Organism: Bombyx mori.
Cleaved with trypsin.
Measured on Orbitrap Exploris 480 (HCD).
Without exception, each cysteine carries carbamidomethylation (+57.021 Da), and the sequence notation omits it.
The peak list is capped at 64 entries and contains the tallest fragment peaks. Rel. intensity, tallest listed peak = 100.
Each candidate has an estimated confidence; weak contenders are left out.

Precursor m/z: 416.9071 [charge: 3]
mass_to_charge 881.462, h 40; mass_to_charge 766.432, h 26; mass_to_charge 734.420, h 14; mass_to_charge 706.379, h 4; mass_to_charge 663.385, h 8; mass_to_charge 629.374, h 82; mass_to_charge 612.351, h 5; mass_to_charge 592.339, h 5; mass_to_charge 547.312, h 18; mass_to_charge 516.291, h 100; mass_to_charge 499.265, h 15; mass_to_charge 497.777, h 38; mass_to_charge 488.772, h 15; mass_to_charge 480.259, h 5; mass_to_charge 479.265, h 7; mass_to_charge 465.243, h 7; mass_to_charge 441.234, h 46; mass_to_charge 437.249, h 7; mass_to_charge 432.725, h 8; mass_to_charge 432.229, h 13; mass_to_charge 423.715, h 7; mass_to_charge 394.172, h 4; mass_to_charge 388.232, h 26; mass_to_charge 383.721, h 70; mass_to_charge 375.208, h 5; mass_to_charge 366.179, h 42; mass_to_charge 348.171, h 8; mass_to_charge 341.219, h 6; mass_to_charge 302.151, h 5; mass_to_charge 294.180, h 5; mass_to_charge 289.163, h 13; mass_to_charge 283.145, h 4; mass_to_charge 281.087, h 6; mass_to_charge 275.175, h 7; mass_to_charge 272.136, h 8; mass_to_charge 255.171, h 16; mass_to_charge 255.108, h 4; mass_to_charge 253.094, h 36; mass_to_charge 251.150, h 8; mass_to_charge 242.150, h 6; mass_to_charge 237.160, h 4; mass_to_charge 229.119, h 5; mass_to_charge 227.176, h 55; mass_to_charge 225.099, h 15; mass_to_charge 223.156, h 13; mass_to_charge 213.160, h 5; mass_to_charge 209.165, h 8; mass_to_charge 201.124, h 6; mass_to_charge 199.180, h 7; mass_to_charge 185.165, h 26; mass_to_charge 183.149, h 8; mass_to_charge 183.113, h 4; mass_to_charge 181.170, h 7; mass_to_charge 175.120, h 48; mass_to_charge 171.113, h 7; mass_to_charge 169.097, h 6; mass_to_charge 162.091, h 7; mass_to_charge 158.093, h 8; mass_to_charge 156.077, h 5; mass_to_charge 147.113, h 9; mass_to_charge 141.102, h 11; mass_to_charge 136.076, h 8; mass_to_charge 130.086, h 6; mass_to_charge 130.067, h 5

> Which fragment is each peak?
175.120 [y(1) +R], 289.163 [y(2) +N], 388.232 [y(3) +V], 516.291 [y(4) +Q], 629.374 [y(5) +I], 766.432 [y(6) +H], 383.721 [y(6)^2+], 881.462 [y(7) +D], 441.234 [y(7)^2+], 497.777 [y(8)^2+ +I], 547.312 [y(9)^2+ +V], 255.171 [b(2) +(+42.01)-LV], 158.093 [y(1)-NH3], 272.136 [y(2)-NH3], 499.265 [y(4)-NH3], 612.351 [y(5)-NH3], 375.208 [y(6)-NH3^2+], 432.229 [y(7)-H2O^2+], 432.725 [y(7)-NH3^2+], 488.772 [y(8)-H2O^2+], 237.160 [b(2)-H2O], 227.176 [a(2)], 185.165 [int VI-CO], 201.124 [int ID-CO], 213.160 [int VI], 223.156 [int HI-CO], 225.099 [int DH-CO], 229.119 [int ID], 242.150 [int IQ], 251.150 [int HI], 253.094 [int DH], 341.219 [int IQV], 366.179 [int IDH], 479.265 [int IDHI]

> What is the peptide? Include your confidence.
- (+42.01)-LVIDHIQVNR (prob. 85%)
- something else (prob. 15%)

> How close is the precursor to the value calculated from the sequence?
The mass error is +0.7 ppm, as the calculated m/z is 416.9068.